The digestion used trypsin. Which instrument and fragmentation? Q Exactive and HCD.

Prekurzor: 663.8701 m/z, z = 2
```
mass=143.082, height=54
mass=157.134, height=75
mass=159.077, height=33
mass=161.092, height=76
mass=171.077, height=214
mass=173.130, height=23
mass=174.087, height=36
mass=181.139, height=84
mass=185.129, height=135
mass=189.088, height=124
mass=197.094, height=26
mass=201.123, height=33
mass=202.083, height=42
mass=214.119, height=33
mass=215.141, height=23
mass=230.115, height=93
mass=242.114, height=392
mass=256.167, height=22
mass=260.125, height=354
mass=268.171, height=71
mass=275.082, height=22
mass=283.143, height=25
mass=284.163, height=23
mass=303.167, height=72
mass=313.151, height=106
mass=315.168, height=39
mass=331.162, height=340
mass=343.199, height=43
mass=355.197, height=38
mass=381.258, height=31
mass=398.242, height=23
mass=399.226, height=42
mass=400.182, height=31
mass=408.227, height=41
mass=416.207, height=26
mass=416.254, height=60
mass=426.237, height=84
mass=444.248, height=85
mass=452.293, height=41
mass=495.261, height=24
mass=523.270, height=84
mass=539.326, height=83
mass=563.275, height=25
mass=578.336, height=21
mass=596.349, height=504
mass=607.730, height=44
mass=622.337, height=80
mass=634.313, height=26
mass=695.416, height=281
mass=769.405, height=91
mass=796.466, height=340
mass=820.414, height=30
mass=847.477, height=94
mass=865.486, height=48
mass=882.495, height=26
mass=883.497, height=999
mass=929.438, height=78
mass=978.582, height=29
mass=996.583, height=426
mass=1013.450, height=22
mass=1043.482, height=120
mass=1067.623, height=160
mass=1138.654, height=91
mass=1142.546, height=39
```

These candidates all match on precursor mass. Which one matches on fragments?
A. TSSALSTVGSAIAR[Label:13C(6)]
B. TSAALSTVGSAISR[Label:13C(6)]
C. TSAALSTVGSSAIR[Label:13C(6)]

Pick B, TSAALSTVGSAISR[Label:13C(6)]. b and y ions with a match: 3 for A, 16 for B and 14 for C.

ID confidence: 99%
Ions assigned:
181.139 → y1+
268.171 → y2+
381.258 → y3+
452.293 → y4+
539.326 → y5+
596.349 → y6+
695.416 → y7+
796.466 → y8+
883.497 → y9+
996.583 → y10+
1067.623 → y11+
1138.654 → y12+
189.088 → b2+
260.125 → b3+
331.162 → b4+
444.248 → b5+
578.336 → y6-H2O+
865.486 → y9-H2O+
171.077 → b2-H2O+
242.114 → b3-H2O+
313.151 → b4-H2O+
426.237 → b5-H2O+
161.092 → a2+
303.167 → a4+
416.254 → a5+
143.082 → int AA
157.134 → int AL-CO
159.077 → int SA
173.130 → int LS-CO
185.129 → int AL
201.123 → int LS
230.115 → int SAA
256.167 → int AAL
315.168 → int VGSA
343.199 → int SAAL